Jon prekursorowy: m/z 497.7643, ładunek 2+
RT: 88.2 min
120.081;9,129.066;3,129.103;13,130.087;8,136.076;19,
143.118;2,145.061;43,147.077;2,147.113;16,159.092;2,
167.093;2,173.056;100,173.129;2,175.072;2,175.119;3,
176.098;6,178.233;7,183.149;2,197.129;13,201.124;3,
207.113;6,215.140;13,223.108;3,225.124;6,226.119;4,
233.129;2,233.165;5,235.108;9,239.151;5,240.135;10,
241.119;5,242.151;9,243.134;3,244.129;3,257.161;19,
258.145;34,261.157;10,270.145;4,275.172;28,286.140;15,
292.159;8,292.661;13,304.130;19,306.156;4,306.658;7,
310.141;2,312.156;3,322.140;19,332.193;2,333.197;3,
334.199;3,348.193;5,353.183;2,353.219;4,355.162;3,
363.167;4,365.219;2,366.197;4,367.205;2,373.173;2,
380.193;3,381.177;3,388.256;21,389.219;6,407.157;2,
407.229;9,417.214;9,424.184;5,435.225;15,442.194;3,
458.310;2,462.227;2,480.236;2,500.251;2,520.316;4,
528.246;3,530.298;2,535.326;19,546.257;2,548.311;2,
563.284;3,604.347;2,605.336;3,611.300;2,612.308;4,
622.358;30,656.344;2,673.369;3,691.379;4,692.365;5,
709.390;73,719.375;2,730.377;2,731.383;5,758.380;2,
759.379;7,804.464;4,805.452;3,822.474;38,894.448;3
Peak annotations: [(120.081, "immonium F"), (129.103, "y1-H2O"), (130.087, "y1-NH3"), (145.061, "a1"), (147.077, "int. SS-CO"), (147.113, "y1"), (173.056, "b1"), (173.129, "int. LS-CO"), (175.072, "int. SS"), (201.124, "int. LS"), (207.113, "int. SF-CO"), (235.108, "int. SF"), (242.151, "int. IQ"), (257.161, "y2-H2O"), (258.145, "a2"), (275.172, "y2"), (286.140, "b2"), (304.130, "int. SSF-H2O"), (322.140, "int. SSF"), (348.193, "int. SFI"), (355.162, "b3-H2O"), (373.173, "b3"), (388.256, "y3"), (389.219, "int. FIQ"), (435.225, "int. LSSF"), (442.194, "b4-H2O"), (535.326, "y4"), (604.347, "y5-H2O"), (605.336, "y5-NH3"), (622.358, "y5"), (691.379, "y6-H2O"), (692.365, "y6-NH3"), (709.390, "y6"), (804.464, "y7-H2O"), (805.452, "y7-NH3"), (822.474, "y7")]
Matches:
#1 [Carbamyl]-ELSSFIQK (confidence 0.90)
Mass error: +0.9 ppm
Share of listed intensity explained: 68%
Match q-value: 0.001
From protein: Vitamin D-binding protein (GC, Q3MHN5)

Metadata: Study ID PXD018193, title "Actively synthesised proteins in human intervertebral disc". Species of origin: Homo sapiens. Sample conditions: material: nucleus pulposus; clinical group: adolescent idiopathic scoliosis (young, non-degenerated); treatment: ex vivo explant culture with heavy arginine and lysine in hypoxia (1% oxygen); time: 7 days; medium: arginine- and lysine-free alpha-MEM with 10% dialysed FBS, Arg6 and Lys4. Digested with trypsin. Spectra from Orbitrap Fusion Lumos, fragmentation method HCD.